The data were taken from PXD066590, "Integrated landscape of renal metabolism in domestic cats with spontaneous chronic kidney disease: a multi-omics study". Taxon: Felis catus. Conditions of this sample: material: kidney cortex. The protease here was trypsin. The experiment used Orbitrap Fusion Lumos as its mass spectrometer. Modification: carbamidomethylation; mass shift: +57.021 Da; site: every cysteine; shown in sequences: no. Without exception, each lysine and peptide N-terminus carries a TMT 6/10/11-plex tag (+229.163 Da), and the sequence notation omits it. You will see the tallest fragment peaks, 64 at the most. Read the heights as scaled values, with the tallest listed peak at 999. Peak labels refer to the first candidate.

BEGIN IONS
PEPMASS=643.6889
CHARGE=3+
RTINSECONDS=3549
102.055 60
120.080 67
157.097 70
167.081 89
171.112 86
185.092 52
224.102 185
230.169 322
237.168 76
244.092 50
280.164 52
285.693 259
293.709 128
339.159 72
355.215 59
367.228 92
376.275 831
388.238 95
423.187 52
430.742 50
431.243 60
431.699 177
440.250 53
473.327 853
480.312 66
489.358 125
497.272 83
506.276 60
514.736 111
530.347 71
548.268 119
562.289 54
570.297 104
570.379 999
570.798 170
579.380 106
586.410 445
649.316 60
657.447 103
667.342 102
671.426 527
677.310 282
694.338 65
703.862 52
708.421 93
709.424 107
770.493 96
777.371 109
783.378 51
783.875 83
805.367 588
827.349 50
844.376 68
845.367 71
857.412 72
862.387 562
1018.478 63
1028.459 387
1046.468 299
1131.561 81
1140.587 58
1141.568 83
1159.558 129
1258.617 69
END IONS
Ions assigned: {"376.275": "y1", "473.327": "y2", "237.168": "y2^2", "570.379": "y3", "285.693": "y3^2", "671.426": "y4", "770.493": "y5", "388.238": "b2", "548.268": "b3", "677.310": "b4", "805.367": "b5", "862.387": "b6", "1046.468": "b8", "1159.558": "b9", "1258.617": "b10", "844.376": "b6-H2O", "845.367": "b6-NH3", "1028.459": "b8-H2O", "649.316": "a4", "777.371": "a5", "1018.478": "a8", "1131.561": "a9", "157.097": "int. PS-CO", "167.081": "int. PS-H2O", "185.092": "int. PS", "102.055": "imm E", "230.169": "tag ion"}
Shortlist:
1. GTCEQGPSIVTPPK: 0.99
Chemical formula: C78[13C]8H143N19[15N]2O26S; Calculated monoisotopic mass: 1928.0443 Da; Explained intensity: 67%; Bond coverage: 11 of 13; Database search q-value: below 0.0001; From protein: Insulin like growth factor binding protein 7 (IGFBP7, A0ABI7VZ35); Taxon: Felis catus; Neutral mass: 1928.045 Da
Probable co-eluting peptide: HLVESTNEMAPLK [z=3] - b2 480.312, y2 489.358, b3 579.380, y3 586.410, y4 657.447, b4 708.421